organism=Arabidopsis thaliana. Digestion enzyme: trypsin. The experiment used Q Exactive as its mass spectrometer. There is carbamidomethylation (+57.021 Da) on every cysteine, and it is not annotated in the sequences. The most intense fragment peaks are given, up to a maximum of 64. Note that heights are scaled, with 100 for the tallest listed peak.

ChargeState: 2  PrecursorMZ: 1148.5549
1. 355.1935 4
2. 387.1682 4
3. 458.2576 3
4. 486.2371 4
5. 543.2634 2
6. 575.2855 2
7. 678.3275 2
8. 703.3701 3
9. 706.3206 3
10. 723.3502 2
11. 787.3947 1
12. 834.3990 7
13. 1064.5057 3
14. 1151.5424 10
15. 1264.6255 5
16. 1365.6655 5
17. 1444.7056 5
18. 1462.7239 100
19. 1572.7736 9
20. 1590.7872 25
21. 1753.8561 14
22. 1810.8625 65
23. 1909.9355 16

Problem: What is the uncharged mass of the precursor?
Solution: 2295.095 Da. Working: subtract the proton mass 1.00728 from the m/z, then multiply by 2.

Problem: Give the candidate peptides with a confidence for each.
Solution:
- MPSAVGYQPTLSTEMGTLQER | 99%

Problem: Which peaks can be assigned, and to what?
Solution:
703.37,y6
834.40,y7
1064.51,y9
1151.54,y10
1264.63,y11
1365.67,y12
1462.72,y13
1590.79,y14
1753.86,y15
1810.86,y16
1909.94,y17
387.17,b4
486.24,b5
543.26,b6
706.32,b7
723.35,y13-NH3 2+
1572.77,y14-H2O
787.39,y14-NH3 2+
1444.71,b14-H2O
678.33,a7
575.29,internal PSAVGY

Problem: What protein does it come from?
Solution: ATP synthase subunit beta, chloroplastic (atpB, P19366), residues 292 to 312.